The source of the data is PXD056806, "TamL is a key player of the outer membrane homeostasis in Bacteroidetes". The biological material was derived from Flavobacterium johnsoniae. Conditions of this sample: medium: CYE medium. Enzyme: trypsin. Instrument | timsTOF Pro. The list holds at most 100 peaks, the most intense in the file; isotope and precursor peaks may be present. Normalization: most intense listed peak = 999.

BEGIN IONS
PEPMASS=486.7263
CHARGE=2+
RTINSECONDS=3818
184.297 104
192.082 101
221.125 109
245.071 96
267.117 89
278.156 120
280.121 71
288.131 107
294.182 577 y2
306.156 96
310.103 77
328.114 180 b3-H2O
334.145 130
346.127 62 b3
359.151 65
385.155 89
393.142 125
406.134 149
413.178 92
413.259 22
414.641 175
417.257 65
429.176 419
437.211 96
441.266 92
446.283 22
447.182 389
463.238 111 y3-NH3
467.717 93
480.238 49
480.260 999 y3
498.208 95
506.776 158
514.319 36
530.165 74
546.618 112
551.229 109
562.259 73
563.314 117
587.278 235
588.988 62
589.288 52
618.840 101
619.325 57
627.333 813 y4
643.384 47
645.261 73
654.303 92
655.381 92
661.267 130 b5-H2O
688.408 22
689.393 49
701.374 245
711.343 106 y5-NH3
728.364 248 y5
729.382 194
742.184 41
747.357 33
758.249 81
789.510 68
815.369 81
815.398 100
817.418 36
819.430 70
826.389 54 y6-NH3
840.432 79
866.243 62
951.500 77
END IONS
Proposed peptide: EDTFWFK (prob. 0.99)
Precursor mass error: -0.9 ppm
Precursor neutral mass: 971.438 Da
Residues whose order the peaks leave open: E1-D2, F6-K7